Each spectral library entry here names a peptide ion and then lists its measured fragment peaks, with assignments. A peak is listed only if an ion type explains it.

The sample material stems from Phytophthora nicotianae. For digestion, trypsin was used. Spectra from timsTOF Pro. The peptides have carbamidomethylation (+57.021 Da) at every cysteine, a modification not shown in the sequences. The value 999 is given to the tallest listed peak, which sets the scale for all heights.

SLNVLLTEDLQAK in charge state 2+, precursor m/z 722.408
315.168: 173 <b3>
386.242: 47 <a4>
414.238: 147 <b4>
459.293: 71 <y4>
510.293: 38 <b5-NH3>
527.317: 120 <b5>
574.321: 65 <y5>
623.377: 33 <b6-NH3>
640.405: 89 <b6>
703.368: 134 <y6>
804.410: 805 <y7>
917.499: 759 <y8>
1030.584: 999 <y9>
1129.656: 144 <y10>
1243.698: 168 <y11>
Estimated confidence: 99%

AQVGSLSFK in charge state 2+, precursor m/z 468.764
381.218: 30 <y3>
424.241: 79 <y8-H2O^2>
494.302: 52 <y4>
556.315: 23 <b6>
563.328: 27 <y5-H2O>
581.333: 54 <y5>
620.347: 33 <y6-H2O>
638.354: 655 <y6>
719.406: 51 <y7-H2O>
737.424: 999 <y7>
848.455: 234 <y8-NH3>
865.482: 26 <y8>
Estimated confidence: 99%

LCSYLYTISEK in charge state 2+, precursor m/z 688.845
274.123: 37 <b2>
343.149: 40 <b3-H2O>
363.187: 97 <y3>
411.135: 56 <int CSY>
476.275: 139 <y4>
496.226: 29 <a4>
506.215: 43 <b4-H2O>
524.217: 86 <b4>
560.300: 24 <y5-NH3>
577.316: 149 <y5>
609.304: 62 <a5>
637.301: 42 <b5>
740.384: 495 <y6>
800.365: 36 <b6>
853.466: 473 <y7>
901.415: 38 <b7>
996.502: 30 <b8-H2O>
1016.533: 286 <y8>
1103.569: 999 <y9>
1263.599: 350 <y10>
Estimated confidence: 99%